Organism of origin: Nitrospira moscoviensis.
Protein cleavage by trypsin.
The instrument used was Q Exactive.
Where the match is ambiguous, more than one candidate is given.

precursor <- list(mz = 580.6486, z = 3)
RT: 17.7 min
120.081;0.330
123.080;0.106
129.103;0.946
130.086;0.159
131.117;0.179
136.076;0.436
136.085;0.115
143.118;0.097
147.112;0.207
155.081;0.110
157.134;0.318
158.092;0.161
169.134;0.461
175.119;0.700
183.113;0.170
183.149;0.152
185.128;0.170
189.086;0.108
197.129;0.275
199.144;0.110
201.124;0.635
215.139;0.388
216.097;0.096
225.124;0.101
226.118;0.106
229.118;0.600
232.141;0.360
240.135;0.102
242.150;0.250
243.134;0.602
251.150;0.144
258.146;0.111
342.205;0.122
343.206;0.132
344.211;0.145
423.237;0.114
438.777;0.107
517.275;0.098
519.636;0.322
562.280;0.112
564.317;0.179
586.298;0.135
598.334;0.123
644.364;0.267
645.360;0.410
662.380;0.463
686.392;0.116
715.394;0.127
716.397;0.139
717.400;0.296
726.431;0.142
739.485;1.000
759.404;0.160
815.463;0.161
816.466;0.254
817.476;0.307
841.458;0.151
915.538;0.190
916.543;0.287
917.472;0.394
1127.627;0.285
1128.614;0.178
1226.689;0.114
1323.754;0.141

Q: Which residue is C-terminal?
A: Arginine, written R.

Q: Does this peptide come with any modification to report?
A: No modification to report.

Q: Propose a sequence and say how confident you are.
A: IDSTPVGTKDKYIFR
Probability: 0.99
Alternatives: none in contention

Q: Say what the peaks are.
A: 175.12 -> y1, 598.33 -> y4, 726.43 -> y5, 841.46 -> y6, 1127.63 -> y9, 564.32 -> y9++, 1226.69 -> y10, 1323.75 -> y11, 662.38 -> y11++, 229.12 -> b2, 158.09 -> y1-NH3, 201.12 -> a2, 240.14 -> internal VGT-H2O, 258.15 -> internal VGT, 120.08 -> immonium F, 136.08 -> immonium Y

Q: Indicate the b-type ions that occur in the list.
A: b2.

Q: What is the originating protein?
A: DNA topoisomerase 1 (topA, A0A0K2G8P4), residues 400 to 414.